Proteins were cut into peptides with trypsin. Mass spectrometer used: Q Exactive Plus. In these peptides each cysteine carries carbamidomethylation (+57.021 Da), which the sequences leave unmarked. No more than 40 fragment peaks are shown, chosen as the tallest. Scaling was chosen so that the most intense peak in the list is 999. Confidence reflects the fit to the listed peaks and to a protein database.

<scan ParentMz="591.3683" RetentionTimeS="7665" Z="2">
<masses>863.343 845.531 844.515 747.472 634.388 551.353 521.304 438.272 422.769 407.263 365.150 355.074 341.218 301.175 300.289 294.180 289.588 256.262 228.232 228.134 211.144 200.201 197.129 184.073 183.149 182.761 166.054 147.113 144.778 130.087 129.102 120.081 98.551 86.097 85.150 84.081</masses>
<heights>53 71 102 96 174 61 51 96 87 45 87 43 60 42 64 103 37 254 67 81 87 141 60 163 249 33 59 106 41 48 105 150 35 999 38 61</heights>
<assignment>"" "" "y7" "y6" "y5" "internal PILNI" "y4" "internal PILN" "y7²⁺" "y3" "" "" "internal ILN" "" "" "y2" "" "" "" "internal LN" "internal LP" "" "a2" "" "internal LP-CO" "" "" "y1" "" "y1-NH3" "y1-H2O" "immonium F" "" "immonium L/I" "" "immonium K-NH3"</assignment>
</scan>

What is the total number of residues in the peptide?
The peptide is 10 residues long.

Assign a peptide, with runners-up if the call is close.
{"(pyro)-QILPILNIFK": "99%"}

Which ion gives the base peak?
m/z 86.097 is identified as immonium L/I, representing the immonium ion of leucine or isoleucine.

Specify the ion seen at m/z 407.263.
The peak at m/z 407.263 comes from y3, that is, the last 3 residues (IFK), charge 1+.